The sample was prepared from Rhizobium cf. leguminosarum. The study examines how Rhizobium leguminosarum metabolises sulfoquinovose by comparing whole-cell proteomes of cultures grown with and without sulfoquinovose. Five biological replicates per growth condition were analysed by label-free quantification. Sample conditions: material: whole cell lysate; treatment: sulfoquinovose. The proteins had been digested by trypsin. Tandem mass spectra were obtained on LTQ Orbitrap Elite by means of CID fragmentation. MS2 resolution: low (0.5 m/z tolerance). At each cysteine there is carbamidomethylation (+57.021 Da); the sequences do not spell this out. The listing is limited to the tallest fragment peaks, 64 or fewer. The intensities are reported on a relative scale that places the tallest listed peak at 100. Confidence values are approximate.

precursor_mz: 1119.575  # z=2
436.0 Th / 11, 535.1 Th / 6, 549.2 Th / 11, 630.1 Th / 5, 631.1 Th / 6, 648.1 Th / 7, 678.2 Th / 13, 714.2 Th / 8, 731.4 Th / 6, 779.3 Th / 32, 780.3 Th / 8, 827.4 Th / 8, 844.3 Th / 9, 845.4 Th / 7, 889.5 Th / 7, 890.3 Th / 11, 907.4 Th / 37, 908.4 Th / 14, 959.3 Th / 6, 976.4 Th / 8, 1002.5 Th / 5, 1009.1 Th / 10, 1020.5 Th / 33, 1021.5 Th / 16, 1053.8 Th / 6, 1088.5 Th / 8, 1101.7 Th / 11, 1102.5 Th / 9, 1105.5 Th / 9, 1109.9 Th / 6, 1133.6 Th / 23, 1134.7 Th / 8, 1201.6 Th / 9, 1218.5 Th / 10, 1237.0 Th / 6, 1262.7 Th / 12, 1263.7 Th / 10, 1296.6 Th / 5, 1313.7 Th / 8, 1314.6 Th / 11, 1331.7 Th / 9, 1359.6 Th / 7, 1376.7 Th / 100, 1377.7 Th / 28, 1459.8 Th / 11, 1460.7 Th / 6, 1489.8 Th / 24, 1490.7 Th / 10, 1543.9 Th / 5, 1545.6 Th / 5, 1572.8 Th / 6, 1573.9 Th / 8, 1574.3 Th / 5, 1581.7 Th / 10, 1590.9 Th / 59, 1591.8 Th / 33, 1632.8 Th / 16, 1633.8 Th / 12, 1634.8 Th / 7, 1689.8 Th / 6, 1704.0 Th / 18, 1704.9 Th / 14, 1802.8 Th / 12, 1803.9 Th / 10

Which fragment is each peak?
  436.0 y4
  549.2 y5
  678.2 y6
  779.3 y7
  907.4 y8
  1020.5 y9
  1133.6 y10
  1262.7 y11
  1376.7 y12
  1489.8 y13
  1590.9 y14
  1704.0 y15
  535.1 b5
  648.1 b6
  976.4 b9
  1105.5 b10
  1218.5 b11
  1331.7 b12
  1459.8 b13
  1689.8 b15
  1802.8 b16
  889.5 y8-H2O
  890.3 y8-NH3
  1359.6 y12-NH3
  1572.8 y14-H2O
  1573.9 y14-NH3
  630.1 b6-H2O
  631.1 b6-NH3
  731.4 b7-H2O
  844.3 b8-H2O
  959.3 b9-NH3
  1088.5 b10-NH3
  1201.6 b11-NH3
  1313.7 b12-H2O
  1314.6 b12-NH3
  1543.9 b14-NH3
  780.3 y7 isotope
  908.4 y8 isotope
  1021.5 y9 isotope
  1134.7 y10 isotope
  1263.7 y11 isotope
  1377.7 y12 isotope
  1460.7 b13 isotope
  1490.7 y13 isotope
  1591.8 y14 isotope
  1704.9 y15 isotope
  1803.9 b16 isotope

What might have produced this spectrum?
SEGNFITINELLQTEIFGGR 99%

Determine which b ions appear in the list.
b5, b6, b9, b10, b11, b12, b13, b15 and b16.